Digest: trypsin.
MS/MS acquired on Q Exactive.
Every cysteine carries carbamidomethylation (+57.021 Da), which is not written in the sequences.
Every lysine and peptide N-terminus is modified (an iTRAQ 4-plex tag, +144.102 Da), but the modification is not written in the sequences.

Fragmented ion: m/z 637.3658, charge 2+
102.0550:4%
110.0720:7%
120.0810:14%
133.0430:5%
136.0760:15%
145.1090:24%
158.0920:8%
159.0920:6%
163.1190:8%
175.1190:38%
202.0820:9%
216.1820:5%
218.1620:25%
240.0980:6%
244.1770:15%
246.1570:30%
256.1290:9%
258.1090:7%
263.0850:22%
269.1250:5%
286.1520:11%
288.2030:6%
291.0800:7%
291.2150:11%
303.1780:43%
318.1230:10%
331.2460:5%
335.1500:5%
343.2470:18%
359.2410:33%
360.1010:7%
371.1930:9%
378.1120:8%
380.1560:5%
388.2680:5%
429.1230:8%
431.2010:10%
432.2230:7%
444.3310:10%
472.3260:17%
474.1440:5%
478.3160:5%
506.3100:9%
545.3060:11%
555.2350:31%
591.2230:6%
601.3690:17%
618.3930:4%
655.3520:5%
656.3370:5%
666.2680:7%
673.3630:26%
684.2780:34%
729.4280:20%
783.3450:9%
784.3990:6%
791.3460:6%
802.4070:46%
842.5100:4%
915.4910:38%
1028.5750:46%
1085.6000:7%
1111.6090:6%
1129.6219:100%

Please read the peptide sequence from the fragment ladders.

Neutral precursor mass: 1272.717 Da, from m/z 637.3658 at charge 2+.

y ladder from the C-terminus, baseline water + proton = 19.018:
y1 175.1190: +156.1012 = R
y2 303.1780: +128.0590 = Q
y3 432.2230: +129.0450 = E
y4 545.3060: +113.0830 = L/I
y5 673.3630: +128.0570 = Q
y6 802.4070: +129.0440 = E
y7 915.4910: +113.0840 = L/I
y8 1028.5750: +113.0840 = L/I
Beyond the last y ion, up to the whole peptide (MH+): 245.15 = T with the terminal +144.10

The b series goes from the N-terminus, and its starting value is a proton (1.007):
b1 246.1570: +245.1497 = T with the terminal +144.10
b2 359.2410: +113.0840 = L/I
b3 472.3260: +113.0850 = L/I
b4 601.3690: +129.0430 = E
b5 729.4280: +128.0590 = Q
b6 842.5100: +113.0820 = L/I
The gap from the last b ion to the whole peptide (MH+, less water) is 413.20, which corresponds to an unread stretch

The match is the peptide TLIEQIEQR. Its calculated mass is 1272.716 Da. Caveat: nothing in these steps tells L from I.

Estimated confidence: 99%
Labelled peaks:
y6 802.4070
y8 1028.5750
y2 303.1780
y7 915.4910
y1 175.1190
b2 359.2410
b1 246.1570
y5 673.3630
a1 218.1620
whole tag 145.1090
b5 729.4280
b4 601.3690
b3 472.3260
y4 545.3060
y2-NH3 286.1520
a3 444.3310
int. IEQ 371.1930
y1-NH3 158.0920
y3 432.2230
int. EQ 258.1090
int. EQ-H2O 240.0980
y6-H2O 784.3990
a2 331.2460
y5-NH3 656.3370
y5-H2O 655.3520
b6 842.5100
imm. E 102.0550